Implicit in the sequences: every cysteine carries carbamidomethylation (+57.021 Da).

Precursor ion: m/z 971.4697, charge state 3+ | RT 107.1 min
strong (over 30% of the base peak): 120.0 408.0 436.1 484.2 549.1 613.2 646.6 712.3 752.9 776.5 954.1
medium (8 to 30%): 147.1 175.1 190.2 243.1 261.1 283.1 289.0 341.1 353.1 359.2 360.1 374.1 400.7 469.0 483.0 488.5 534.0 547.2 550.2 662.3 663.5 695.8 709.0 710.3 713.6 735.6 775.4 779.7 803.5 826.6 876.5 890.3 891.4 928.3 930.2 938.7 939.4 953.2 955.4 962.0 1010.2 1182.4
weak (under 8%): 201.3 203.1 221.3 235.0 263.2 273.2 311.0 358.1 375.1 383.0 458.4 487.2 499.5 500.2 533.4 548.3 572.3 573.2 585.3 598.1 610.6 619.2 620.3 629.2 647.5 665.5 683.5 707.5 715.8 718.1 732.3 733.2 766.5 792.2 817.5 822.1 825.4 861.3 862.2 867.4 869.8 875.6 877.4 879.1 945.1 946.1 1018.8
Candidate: (+42.01)-MDFLLSQEPASTCVPEPASQHTLRR - very high
Mods: acetylation on the N-terminus
Molecular formula: C124H198N36O41S2
Explained intensity: 34%
Backbone bonds with an ion: 9 of 24
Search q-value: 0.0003
Measured neutral mass: 2911.387 Da
Explained peaks: 954.1 y17^2+, 436.1 b3, 646.6 y11^2+, 408.0 a3, 549.1 b4, 120.0 imm F, 752.9 b13-H2O^2+, 261.1 a2, 289.0 b2, 662.3 b5, 550.2 b4 iso1, 1182.4 y21^2+, 826.6 y14^2+ or y22^3+, 175.1 y1, 695.8 y12^2+, 273.2 y4^2+

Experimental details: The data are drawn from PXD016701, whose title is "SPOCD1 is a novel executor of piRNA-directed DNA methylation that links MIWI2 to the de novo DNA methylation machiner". Sample from Mus musculus. The study asks how the piRNA-guided protein MIWI2 directs de novo DNA methylation of young transposable elements in male foetal germ cells. Anti-HA affinity purifications from foetal testes of mice carrying HA-tagged SPOCD1 were compared with the same purification from wild-type testes to find SPOCD1-associated proteins, with lysates treated with benzonase. Conditions of this sample: material: foetal testis; time: embryonic day 16.5; genotype: wild type; treatment: benzonase; extract: anti-HA immunoprecipitation. Digest: trypsin. Mass spectrometer: Orbitrap Fusion Lumos. Fragmentation method: HCD. MS2 resolution: low (0.5 m/z tolerance).